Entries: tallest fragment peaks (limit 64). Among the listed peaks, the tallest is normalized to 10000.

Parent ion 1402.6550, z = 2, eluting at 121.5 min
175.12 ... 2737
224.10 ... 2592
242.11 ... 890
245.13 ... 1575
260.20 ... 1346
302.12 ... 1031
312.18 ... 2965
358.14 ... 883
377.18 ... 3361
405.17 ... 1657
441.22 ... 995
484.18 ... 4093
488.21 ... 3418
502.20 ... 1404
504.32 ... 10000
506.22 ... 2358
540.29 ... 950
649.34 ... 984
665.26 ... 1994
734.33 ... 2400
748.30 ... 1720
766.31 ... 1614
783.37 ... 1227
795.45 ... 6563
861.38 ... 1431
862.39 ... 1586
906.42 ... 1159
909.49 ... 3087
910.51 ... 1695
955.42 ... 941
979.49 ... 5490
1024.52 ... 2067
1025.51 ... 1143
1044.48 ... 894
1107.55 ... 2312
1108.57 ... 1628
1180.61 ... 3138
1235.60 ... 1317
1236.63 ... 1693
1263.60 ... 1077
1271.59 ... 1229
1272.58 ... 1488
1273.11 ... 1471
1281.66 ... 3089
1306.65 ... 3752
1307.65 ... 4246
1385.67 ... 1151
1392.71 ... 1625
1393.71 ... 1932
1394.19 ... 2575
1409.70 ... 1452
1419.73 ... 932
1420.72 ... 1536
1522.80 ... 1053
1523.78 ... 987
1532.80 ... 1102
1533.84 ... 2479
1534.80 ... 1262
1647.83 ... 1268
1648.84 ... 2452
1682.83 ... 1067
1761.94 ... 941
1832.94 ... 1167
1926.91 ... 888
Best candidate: [+27.9949]-MTPSGYTLDQC[+57.0215]IQTGVDNPGHPFIK, fairly confident
Modified residues: formylation on the N-terminus and carbamidomethylation on C11
Explained intensity: 46%
Bonds covered: 14 of 24
Protein's organism: Mus musculus
Measured neutral mass: 2803.295 Da
Residues the ladder does not order: M1-P3, S4-G5, L8-Q10, G15-V16, P19-H21, P22-F23, I24-K25
Explained peaks: 224.10 -> internal-PSG-H2O, 242.11 -> internal-PSG, 260.20 -> y2, 358.14 -> b3, 405.17 -> internal-PSGY, 484.18 -> b5-H2O, 502.20 -> b5, 504.32 -> y4, 506.22 -> internal-PSGYT, 665.26 -> b6, 748.30 -> b7-H2O, 766.31 -> b7, 795.45 -> y7, 861.38 -> b8-H2O, 862.39 -> b8-H2O M+1, 909.49 -> y8, 1024.52 -> y9, 1180.61 -> y11, 1263.60 -> y23-H2O 2+, 1281.66 -> y12, 1392.71 -> y13-NH3, 1393.71 -> y13-NH3 M+1, 1409.70 -> y13, 1522.80 -> y14, 1682.83 -> y15

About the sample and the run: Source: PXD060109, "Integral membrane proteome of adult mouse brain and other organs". Sample species: Mus musculus. Recorded for this sample: genotype: wild type; material: heart; extract: integral membrane fraction (carbonate-extracted); time: adult. The proteins underwent trypsin digestion.